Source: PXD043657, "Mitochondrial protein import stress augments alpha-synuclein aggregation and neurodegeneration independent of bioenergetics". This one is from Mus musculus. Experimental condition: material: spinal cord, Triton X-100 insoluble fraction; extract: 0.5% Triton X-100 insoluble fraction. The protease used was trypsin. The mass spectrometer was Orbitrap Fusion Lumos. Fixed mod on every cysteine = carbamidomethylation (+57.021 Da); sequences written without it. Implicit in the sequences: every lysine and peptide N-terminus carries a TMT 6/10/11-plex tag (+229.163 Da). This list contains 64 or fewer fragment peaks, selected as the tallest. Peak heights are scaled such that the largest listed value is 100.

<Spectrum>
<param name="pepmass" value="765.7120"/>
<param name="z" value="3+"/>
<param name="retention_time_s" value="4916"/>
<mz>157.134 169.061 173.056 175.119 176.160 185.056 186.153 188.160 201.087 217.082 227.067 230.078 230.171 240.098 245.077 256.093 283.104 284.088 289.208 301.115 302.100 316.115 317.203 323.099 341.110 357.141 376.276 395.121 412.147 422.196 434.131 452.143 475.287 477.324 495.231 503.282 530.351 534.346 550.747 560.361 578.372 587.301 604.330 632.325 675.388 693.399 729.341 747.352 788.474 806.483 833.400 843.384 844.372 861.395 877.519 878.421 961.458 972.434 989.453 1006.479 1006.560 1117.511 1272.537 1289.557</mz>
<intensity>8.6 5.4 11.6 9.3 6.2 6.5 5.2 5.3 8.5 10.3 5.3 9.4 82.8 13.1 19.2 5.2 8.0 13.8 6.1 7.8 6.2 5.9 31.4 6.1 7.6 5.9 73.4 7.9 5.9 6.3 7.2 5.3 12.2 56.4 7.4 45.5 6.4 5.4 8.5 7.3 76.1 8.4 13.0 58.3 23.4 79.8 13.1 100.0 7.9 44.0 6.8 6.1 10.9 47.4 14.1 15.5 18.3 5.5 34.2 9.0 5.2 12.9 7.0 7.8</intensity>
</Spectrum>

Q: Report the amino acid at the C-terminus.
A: Lysine, i.e. K.

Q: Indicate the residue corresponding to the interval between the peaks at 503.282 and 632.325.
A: The gap comes to 129.043. The residue that fits is glutamate (E), residue mass 129.043.

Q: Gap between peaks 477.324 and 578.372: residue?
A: A gap of 101.048 fits threonine (T), residue mass 101.048.

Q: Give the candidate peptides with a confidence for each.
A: SWEDNQQGDEALDTTK
Assignment confidence: 99%
Alternative assignments: none close

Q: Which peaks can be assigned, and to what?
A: 173.056 (int. GD), 201.087 (int. EA), 217.082 (int. DT), 227.067 (int. ED-H2O), 230.078 (int. DN), 230.171 (intact tag), 245.077 (int. ED), 284.088 (int. GDE-H2O), 289.208 (a1), 301.115 (int. QGD), 302.100 (int. GDE), 316.115 (int. DEA), 317.203 (b1), 376.276 (y1), 475.287 (a2), 477.324 (y2), 503.282 (b2), 560.361 (y3-H2O), 578.372 (y3), 604.330 (a3), 632.325 (b3), 675.388 (y4-H2O), 693.399 (y4), 729.341 (b4-H2O), 747.352 (b4), 788.474 (y5-H2O), 806.483 (y5), 833.400 (a5), 843.384 (b5-H2O), 844.372 (b5-NH3), 861.395 (b5), 877.519 (y6), 961.458 (a6), 972.434 (b6-NH3), 989.453 (b6), 1006.560 (y7), 1117.511 (b7), 1272.537 (b9-NH3), 1289.557 (b9)

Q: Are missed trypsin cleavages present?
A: No missed sites.

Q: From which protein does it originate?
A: Testican-2 (Spock2, Q9ER58), residues 72 to 87.

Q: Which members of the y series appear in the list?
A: y1, y2, y3, y4, y5, y6 and y7.